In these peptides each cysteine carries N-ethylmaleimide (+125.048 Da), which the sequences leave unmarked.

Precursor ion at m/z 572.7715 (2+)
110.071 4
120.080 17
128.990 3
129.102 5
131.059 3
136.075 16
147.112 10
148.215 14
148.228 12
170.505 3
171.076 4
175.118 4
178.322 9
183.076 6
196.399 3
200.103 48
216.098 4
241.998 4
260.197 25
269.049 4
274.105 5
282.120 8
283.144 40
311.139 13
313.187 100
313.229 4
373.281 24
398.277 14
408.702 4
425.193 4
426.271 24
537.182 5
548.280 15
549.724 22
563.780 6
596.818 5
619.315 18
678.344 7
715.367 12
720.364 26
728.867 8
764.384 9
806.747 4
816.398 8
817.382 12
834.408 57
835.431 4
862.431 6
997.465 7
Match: FYNTATQGSR
Est. probability: 0.99
Modified residues: none
Calculated monoisotopic mass: 1143.5309 Da
Error: -2.1 ppm
Intensity explained: 35%
Bond coverage: 6 of 9
Order not fixed by the main ion series: T6-S9
Peak labels:
mz,ion
834.408,y8
283.144,a2
720.364,y7
619.315,y6
120.080,imm. F
136.075,imm. Y
548.280,y5
311.139,b2
817.382,y8-17
816.398,y8-18
997.465,y9
408.702,y8-18^2
175.118,y1

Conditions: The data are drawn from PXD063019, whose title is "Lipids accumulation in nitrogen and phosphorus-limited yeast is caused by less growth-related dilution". The study's record names Yarrowia lipolytica and Rhodotorula toruloides. Proteolysis: trypsin. Fragmentation used: HCD.